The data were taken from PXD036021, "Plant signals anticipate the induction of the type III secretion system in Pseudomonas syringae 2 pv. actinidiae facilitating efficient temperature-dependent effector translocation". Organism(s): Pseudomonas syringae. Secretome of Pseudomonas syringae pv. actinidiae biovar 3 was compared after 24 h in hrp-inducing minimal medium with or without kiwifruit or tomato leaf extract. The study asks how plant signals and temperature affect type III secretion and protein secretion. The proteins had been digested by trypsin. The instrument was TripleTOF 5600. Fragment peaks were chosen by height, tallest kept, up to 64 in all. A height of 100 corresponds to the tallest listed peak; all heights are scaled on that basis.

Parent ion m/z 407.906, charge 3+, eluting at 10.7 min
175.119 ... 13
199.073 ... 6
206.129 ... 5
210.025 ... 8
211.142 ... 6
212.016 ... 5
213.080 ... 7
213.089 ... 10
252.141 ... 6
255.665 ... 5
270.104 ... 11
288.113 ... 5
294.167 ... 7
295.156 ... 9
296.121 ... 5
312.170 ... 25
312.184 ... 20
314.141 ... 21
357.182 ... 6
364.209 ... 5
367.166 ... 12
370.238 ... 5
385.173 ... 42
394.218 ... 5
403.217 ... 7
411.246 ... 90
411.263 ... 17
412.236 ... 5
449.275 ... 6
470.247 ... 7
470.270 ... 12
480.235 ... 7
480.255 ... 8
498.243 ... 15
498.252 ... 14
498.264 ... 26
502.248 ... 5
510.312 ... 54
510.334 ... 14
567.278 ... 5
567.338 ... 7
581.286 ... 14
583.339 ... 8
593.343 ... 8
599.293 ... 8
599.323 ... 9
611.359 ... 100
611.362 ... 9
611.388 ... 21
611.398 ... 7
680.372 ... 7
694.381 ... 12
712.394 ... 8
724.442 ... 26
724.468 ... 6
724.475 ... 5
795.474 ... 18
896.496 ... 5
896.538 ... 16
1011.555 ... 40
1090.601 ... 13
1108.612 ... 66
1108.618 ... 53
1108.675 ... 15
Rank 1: LPDTAITVVHR
Conf.: near certain
Chemical formula: C54H92N16O16; Calculated mass: 1220.6877 Da; Matched intensity: 49%; Cleavages seen: 10 of 10; Source protein: Phosphate-binding protein PstS (SAMN05444505_103114, A0AB37ZIB2); Species: Pseudomonas syringae; Observed mass: 1220.696 Da; Residues the ladder does not order: none
Annotation: 175.119 -> y1; 312.184 -> y2; 411.246 -> y3; 206.129 -> y3++; 510.312 -> y4; 255.665 -> y4++; 611.362 -> y5; 724.442 -> y6; 795.474 -> y7; 896.538 -> y8; 1011.555 -> y9; 1108.612 -> y10; 211.142 -> b2; 498.252 -> b5; 712.394 -> b7; 294.167 -> y2-H2O; 295.156 -> y2-NH3; 394.218 -> y3-NH3; 593.343 -> y5-H2O; 1090.601 -> y10-H2O; 694.381 -> b7-H2O; 213.089 -> internal-PD; 385.173 -> internal-PDTA